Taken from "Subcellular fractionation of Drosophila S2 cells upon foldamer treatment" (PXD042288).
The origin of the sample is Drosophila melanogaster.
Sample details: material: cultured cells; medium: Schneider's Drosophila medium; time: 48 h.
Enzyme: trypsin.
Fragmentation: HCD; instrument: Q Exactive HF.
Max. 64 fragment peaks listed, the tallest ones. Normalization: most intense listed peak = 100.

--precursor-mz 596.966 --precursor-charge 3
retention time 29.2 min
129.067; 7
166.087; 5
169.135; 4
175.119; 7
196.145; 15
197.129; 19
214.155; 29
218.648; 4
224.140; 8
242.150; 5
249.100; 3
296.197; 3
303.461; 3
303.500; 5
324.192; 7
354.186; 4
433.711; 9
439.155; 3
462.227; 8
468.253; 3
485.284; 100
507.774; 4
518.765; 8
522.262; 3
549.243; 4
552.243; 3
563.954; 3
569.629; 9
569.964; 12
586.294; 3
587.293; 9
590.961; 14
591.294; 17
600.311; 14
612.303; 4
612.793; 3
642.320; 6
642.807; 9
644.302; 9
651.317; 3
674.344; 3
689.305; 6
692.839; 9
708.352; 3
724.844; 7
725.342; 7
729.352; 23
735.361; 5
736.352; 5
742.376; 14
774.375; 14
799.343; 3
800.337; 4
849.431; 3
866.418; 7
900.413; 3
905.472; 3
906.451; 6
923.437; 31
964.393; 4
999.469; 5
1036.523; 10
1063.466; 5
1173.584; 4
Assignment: QIVM(ox)QHLGHEDPNVR (prob. 99%)
Monoisotopic mass: 1787.8737 Da
Share of listed intensity explained: 74%
Cleavages seen: 11 of 14
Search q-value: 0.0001
From protein: V-type proton ATPase subunit H (VhaSFD, Q9V3J1)
Residues: 414-428
Residues the ladder does not order: Q1-I2, P12-V14
Explained peaks:
mz,ion
175.119,y1
485.284,y4
600.311,y5
729.352,y6
866.418,y7
433.711,y7++
923.437,y8
462.227,y8++
1036.523,y9
518.765,y9++
1173.584,y10
587.293,y10++
651.317,y11++
724.844,y12++
774.375,y13++
242.150,b2
468.253,y4-NH3
642.320,y11-H2O++
642.807,y11-NH3++
692.839,y12-CH4SO++
742.376,y13-CH4SO++
224.140,b2-H2O
324.192,b3-NH3
735.361,b6-H2O
736.352,b6-NH3
849.431,b7-NH3
905.472,b8-H2O
906.451,b8-NH3
522.262,b9-NH3++
586.294,b10-H2O++
644.302,b11-NH3++
214.155,a2
590.961,prec-H2O+++
591.294,prec-NH3+++
439.155,int(GHED)
725.342,y12++ 13C